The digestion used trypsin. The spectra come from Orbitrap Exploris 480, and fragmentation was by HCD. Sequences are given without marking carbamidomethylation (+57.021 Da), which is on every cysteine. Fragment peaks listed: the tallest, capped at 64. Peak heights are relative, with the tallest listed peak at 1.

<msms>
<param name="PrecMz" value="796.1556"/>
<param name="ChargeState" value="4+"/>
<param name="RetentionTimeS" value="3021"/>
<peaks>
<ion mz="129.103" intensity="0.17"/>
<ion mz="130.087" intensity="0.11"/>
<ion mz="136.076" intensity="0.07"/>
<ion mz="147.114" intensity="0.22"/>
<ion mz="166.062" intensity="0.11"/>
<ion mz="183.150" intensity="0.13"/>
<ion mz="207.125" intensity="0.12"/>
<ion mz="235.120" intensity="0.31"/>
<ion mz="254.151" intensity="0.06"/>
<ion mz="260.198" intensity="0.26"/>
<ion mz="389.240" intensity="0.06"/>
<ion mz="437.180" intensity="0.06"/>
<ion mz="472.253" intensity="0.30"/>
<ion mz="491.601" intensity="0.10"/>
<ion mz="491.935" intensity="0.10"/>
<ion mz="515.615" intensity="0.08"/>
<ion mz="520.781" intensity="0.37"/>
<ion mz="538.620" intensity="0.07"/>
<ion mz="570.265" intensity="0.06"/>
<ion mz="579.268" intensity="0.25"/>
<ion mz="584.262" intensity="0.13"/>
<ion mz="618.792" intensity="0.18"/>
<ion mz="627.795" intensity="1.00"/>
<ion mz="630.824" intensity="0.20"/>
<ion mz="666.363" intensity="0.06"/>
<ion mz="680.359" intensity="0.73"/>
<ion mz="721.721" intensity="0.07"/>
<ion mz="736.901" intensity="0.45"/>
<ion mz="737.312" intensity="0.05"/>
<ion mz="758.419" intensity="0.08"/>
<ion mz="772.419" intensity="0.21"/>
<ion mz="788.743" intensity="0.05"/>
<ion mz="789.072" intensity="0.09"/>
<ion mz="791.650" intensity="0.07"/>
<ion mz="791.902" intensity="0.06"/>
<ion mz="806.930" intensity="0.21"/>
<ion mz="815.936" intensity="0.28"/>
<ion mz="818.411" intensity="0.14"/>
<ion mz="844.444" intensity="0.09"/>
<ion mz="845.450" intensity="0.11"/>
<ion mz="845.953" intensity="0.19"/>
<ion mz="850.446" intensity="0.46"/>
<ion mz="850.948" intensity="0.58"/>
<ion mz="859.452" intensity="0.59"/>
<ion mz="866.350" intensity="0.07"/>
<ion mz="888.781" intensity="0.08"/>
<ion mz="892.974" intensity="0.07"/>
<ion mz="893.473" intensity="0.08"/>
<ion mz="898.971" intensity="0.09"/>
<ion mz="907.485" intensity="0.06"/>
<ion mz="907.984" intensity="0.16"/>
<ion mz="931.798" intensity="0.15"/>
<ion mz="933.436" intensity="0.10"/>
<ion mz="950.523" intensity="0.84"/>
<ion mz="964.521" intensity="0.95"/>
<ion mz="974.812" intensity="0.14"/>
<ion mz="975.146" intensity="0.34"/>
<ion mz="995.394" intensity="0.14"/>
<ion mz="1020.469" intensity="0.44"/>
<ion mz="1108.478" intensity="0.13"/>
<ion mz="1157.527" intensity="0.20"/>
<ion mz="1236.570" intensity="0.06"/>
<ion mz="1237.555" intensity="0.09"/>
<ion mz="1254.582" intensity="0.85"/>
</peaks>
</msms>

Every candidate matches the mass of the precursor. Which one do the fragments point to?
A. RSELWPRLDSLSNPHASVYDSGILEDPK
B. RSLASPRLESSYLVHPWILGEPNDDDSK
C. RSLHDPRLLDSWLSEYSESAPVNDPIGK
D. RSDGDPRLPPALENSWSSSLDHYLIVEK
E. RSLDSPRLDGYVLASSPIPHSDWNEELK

Answer: E
Ion matches (b and y): 1 for A, 1 for B, 1 for C, 1 for D and 25 for E.

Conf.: 0.99
Assignments: 627.795 -> y10^2+ | 964.521 -> b18^2+ | 1254.582 -> y10 | 680.359 -> b12^2+ | 859.452 -> b16^2+ | 850.948 -> b16-H2O^2+ iso1 | 850.446 -> b16-H2O^2+ | 736.901 -> b13^2+ | 1020.469 -> y8 | 520.781 -> b9^2+ | 975.146 -> b26^3+ iso1 | 235.120 -> PH internal | 472.253 -> b4 | 815.936 -> b15^2+ | 260.198 -> y2 | 579.268 -> y9^2+ | 147.114 -> y1 | 772.419 -> b14^2+ | 806.930 -> b15-H2O^2+ | 1157.527 -> y9 | 630.824 -> b11^2+ | 618.792 -> y10-H2O^2+ | 129.103 -> y1-H2O | 907.984 -> b17^2+ | 931.798 -> b25^3+ | 818.411 -> y6 | 974.812 -> b26^3+ | 207.125 -> PH-CO internal | 130.087 -> y1-NH3 | 933.436 -> y7 | 491.935 -> b13^3+ iso1 | 491.601 -> b13^3+ | 789.072 -> b22^3+ iso1 | 898.971 -> b17-H2O^2+ | 1237.555 -> y10-NH3 | 888.781 -> b24^3+ | 791.650 -> precursor-H2O^4+ | 136.076 -> immonium Y | 437.180 -> PHSD internal | 1236.570 -> y10-H2O | 570.265 -> y9-H2O^2+ | 791.902 -> precursor-NH3^4+ | 389.240 -> y3 | 788.743 -> b22^3+